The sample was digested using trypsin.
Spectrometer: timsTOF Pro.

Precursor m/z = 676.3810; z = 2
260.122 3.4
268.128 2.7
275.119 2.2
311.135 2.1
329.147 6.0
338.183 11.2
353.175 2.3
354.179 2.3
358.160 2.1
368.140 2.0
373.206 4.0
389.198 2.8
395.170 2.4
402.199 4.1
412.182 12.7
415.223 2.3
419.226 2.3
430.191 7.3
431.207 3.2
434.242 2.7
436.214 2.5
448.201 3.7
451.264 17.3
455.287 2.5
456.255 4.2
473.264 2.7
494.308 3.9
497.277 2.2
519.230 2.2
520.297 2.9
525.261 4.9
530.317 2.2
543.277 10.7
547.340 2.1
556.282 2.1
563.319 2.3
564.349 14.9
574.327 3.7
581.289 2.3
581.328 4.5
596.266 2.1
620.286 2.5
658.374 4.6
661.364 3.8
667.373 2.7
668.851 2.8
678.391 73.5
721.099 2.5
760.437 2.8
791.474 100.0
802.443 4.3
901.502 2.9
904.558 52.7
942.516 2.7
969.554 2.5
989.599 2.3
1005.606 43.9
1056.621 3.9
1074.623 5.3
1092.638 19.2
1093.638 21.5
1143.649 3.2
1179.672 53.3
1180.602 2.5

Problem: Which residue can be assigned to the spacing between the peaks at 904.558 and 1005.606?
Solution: The interval measures 101.048 and matches threonine (T), residue mass 101.048.

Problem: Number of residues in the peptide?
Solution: Residues: 12.

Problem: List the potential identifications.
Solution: TASSTILNILYR (prob. 99%)

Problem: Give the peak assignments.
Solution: 338.18 (y2+), 451.26 (y3+), 564.35 (y4+), 678.39 (y5+), 791.47 (y6+), 904.56 (y7+), 1005.61 (y8+), 1092.64 (y9+), 1179.67 (y10+), 260.12 (b3+), 448.20 (b5+), 901.50 (b9+), 434.24 (y3-NH3+), 661.36 (y5-NH3+), 1074.62 (y9-H2O+), 581.33 (y10-H2O++), 329.15 (b4-H2O+), 430.19 (b5-H2O+), 543.28 (b6-H2O+), 667.37 (prec-H2O++), 1093.64 (y9+ isotope)

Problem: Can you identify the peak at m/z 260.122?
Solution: At m/z 260.122 the ion is b3+, which denotes the first 3 residues (TAS), charge 1+.